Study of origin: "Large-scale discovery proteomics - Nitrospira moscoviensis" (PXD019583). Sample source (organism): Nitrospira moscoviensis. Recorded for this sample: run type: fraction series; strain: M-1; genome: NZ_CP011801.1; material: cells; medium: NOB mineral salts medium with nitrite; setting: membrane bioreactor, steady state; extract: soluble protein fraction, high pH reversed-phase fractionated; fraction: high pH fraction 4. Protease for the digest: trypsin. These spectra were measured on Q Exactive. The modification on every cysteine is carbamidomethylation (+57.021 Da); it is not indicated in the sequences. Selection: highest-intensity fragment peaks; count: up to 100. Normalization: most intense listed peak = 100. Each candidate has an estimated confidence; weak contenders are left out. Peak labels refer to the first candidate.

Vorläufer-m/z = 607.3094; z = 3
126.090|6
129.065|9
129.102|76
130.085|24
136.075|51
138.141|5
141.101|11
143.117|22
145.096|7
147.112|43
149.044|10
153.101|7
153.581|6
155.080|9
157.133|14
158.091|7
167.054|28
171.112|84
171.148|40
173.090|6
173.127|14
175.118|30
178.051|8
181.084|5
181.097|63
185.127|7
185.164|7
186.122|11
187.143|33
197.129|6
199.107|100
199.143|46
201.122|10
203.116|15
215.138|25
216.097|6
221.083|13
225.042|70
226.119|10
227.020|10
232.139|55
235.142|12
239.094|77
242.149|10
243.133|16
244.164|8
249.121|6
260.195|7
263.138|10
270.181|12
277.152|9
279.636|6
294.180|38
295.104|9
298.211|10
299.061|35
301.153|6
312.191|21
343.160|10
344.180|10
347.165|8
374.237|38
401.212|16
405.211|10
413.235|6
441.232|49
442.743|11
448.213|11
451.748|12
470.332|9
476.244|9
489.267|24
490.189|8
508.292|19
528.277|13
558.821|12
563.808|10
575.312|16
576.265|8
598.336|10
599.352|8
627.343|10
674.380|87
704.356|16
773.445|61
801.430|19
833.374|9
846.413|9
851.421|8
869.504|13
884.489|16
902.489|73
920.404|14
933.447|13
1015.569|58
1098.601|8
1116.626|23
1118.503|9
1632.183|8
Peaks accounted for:
ion	m/z
y1	175.118
y2	232.139
y3	347.165
y4	448.213
y5	576.265
y8	833.374
y9	920.404
y11	1118.503
b2	199.143
b3	298.211
y1-17	158.091
y4-17^2+	216.097
y5-18^2+	279.636
a2	171.148
Imm-Y	136.075
Possible peptides: {"VVVYLQPTSGAEQTN[Deamidated]GR": "fairly high, 95%"}
Elemental formula: C78H126N22O28
Mass error: -2.6 ppm
Intensity explained: 15%
Bond coverage: 10 of 16
Protein match: Metanogen output domain-containing protein (NITMOv2_2681, A0A0K2GDR8)
Organism: Nitrospira moscoviensis
Precursor neutral mass: 1818.906 Da